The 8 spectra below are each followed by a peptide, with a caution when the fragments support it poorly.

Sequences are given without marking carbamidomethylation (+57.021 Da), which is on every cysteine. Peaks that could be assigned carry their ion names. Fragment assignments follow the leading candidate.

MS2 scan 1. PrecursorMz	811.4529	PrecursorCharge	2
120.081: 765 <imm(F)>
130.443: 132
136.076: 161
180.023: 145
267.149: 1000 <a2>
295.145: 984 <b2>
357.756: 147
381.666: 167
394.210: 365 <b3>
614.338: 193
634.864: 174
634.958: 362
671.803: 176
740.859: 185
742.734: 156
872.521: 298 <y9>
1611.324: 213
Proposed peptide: FFVVQEAATLLANAK
Reliability: 60%

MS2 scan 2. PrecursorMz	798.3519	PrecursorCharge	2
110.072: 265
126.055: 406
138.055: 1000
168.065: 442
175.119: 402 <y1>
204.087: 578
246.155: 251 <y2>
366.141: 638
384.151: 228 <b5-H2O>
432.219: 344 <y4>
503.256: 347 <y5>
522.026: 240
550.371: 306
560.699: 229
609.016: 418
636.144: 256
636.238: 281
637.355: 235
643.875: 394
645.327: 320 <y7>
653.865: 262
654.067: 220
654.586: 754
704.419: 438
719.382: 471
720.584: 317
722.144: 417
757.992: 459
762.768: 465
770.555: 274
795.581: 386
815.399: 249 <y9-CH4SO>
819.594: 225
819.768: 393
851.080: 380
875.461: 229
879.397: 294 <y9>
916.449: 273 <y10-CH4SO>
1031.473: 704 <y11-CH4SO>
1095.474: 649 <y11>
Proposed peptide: EGAGSVDTSM(+15.99)AAAGEAR
Reliability: 90%
Monoisotopic mass: 1594.6893 Da

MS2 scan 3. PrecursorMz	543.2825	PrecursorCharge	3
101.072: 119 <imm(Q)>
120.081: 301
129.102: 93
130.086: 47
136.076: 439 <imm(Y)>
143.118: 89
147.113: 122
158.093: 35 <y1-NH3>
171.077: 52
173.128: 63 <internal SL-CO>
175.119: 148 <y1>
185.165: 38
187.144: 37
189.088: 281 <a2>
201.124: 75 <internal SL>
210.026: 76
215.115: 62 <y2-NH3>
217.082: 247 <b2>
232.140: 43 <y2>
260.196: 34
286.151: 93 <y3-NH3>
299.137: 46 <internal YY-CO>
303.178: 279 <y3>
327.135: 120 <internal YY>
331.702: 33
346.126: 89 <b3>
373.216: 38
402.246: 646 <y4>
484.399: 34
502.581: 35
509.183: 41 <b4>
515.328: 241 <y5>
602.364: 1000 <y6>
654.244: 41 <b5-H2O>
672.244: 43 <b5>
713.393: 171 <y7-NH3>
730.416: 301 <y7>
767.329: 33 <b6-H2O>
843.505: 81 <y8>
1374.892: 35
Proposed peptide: SEEYYLLQSLVAGR
Reliability: 99%
Monoisotopic mass: 1626.8253 Da

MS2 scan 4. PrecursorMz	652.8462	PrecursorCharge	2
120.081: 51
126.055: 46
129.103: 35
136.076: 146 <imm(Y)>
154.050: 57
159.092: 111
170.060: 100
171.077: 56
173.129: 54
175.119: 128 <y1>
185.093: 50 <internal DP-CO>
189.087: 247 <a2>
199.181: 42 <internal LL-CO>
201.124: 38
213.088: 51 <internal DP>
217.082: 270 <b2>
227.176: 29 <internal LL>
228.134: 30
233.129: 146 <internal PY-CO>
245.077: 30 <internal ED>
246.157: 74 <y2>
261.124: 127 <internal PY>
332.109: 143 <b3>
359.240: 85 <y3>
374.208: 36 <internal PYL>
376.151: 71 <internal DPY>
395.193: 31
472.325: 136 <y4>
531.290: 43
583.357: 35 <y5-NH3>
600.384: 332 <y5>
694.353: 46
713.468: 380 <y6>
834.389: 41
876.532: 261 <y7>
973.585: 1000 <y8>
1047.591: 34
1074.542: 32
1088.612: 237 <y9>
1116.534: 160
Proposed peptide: SEDPYLQLLAR
Reliability: 99%
Monoisotopic mass: 1303.6772 Da

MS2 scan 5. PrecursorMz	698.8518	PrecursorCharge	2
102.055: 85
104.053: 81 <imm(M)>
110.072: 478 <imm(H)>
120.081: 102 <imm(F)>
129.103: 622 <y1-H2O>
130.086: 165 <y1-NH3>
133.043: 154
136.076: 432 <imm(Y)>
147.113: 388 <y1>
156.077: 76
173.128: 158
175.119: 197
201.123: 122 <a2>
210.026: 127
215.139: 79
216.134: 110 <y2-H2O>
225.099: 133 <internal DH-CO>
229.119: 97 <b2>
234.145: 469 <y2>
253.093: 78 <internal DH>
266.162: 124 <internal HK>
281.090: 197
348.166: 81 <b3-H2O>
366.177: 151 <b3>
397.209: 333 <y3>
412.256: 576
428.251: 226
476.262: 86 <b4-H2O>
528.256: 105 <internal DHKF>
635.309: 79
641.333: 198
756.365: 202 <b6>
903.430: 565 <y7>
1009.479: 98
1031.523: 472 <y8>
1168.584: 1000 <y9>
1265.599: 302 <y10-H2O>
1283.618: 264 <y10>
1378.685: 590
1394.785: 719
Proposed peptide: IDHKFDLMYSK
Reliability: 99%
Monoisotopic mass: 1395.6857 Da

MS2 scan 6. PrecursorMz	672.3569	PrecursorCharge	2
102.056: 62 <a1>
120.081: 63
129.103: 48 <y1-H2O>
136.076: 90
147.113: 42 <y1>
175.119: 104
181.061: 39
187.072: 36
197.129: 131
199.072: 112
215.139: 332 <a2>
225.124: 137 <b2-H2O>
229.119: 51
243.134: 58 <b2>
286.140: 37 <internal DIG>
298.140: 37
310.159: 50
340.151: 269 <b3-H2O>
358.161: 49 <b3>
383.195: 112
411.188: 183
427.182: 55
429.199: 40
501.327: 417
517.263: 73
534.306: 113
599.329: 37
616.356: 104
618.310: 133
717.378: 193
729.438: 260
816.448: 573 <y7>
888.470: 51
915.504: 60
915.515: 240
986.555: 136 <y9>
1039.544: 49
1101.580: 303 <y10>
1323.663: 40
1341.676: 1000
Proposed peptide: ELDIGEAIQEVK
Reliability: 90%
Monoisotopic mass: 1342.6980 Da

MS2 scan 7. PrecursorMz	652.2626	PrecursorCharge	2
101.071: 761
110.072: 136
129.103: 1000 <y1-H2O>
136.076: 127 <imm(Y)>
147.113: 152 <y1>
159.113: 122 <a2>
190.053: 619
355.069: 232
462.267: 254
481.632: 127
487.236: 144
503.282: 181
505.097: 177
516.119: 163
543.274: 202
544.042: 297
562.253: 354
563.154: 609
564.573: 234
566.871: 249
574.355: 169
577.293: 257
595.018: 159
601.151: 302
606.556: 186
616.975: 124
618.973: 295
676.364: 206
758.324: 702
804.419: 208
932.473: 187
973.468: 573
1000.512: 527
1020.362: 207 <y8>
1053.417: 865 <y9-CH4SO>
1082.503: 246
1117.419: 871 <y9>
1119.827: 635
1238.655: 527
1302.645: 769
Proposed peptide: VSPDDM(+15.99)EGM(+15.99)YK
Reliability: 90%
Monoisotopic mass: 1302.5108 Da

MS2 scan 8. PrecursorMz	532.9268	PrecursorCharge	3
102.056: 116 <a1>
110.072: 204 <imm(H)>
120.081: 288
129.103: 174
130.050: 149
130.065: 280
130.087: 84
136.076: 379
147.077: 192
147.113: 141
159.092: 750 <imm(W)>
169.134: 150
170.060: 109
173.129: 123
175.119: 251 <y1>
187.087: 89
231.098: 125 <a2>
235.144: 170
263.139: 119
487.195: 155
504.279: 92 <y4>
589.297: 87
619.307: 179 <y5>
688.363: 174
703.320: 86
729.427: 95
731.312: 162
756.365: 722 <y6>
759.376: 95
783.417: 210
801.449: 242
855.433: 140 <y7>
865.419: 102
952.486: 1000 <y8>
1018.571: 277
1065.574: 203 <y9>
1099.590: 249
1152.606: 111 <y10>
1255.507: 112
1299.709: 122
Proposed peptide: EEWSLPVHDTLDR
Reliability: 99%
Monoisotopic mass: 1595.7580 Da

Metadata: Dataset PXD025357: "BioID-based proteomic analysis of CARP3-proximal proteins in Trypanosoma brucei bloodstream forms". The specimen is from Trypanosoma brucei. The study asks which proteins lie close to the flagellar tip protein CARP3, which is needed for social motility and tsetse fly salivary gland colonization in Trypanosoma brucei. The sample was digested using trypsin. Acquisition was done on Q Exactive. Peaks come from MaxQuant's processed lists, in which most multiply charged fragments are given as 1+.